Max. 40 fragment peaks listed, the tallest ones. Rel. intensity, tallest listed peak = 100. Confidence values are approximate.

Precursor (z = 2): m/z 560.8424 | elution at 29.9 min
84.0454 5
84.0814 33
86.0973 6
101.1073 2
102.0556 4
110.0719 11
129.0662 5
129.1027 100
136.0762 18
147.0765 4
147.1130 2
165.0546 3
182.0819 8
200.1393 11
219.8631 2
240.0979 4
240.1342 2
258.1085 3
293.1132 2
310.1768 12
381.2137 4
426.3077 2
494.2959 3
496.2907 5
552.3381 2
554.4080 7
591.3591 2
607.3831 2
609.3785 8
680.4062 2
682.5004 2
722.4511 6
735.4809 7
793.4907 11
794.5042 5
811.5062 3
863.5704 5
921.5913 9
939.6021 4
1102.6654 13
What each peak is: y1 = 182.08; y2 = 310.18; y3 = 381.21; y4 = 494.30; y5 = 607.38; y6 = 735.48; y7 = 863.57; b2 = 258.11; b7 = 811.51; b8 = 939.60; b2-H2O = 240.10; b4-H2O = 496.29; b5-H2O = 609.38; b6-H2O = 722.45; b7-H2O = 793.49; b8-H2O = 921.59; a1 = 102.06; int(KILA) = 426.31; Imm-E-H2O = 84.05; Imm-K-NH3 = 84.08; Imm-L/I = 86.10; Imm-K = 101.11; Imm-Y = 136.08
Rank 1: EQKKILAKY (99%)
Mods: none; Calculated mass: 1119.6652 Da; Precursor error: +4.5 ppm; Bonds covered: 7 of 8; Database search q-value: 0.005

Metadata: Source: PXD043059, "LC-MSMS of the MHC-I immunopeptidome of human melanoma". The sample was obtained from Homo sapiens. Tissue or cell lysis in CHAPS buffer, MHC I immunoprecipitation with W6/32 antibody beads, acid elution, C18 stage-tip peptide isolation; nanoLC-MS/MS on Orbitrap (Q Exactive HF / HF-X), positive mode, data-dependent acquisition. The sample: extract: MHC class I immunoprecipitated peptides. No digest: the peptides were measured without adding a protease.